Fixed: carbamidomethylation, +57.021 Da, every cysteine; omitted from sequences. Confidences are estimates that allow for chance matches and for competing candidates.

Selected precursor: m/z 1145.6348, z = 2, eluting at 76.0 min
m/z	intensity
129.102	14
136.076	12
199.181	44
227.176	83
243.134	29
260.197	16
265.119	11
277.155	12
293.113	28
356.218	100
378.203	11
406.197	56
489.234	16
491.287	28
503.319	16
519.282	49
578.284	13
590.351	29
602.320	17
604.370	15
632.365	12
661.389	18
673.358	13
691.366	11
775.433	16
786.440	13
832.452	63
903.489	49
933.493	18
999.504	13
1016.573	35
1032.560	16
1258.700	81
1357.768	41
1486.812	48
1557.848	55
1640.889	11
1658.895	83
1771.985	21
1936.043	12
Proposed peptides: {"ILEYLTAEVLELAGNASKDLK": "99%"}
Modified residues: none; Formula: C103H172N24O34; Theoretical neutral mass: 2289.2468 Da; Explained intensity: 92%; Bond coverage: 16 of 20; Measured neutral mass: 2289.255 Da
Assigned peaks:
y2	260.197
y4	503.319
y5	590.351
y6	661.389
y7	775.433
y8	832.452
y9	903.489
y10	1016.573
y12	1258.700
y13	1357.768
y14	1486.812
y15	1557.848
y16	1658.895
y17	1771.985
b2	227.176
b3	356.218
b4	519.282
b5	632.365
b8	933.493
b9	1032.560
y1-H2O	129.102
y16-H2O	1640.889
b7-H2O	786.440
a2	199.181
a4	491.287
a5	604.370
internal LE	243.134
internal EY-CO	265.119
internal YL	277.155
internal EY	293.113
internal YLT	378.203
internal LEY	406.197
imm. Y	136.076

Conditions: Organism(s): Homo sapiens. Conditions of this sample: clinical group: histologically normal; time: adult; material: natural killer cells; extract: basic reversed-phase peptide fractionation; method: basic reversed-phase fractionation, LTQ Orbitrap Elite; fraction: 03. Fragmentation was carried out by HCD.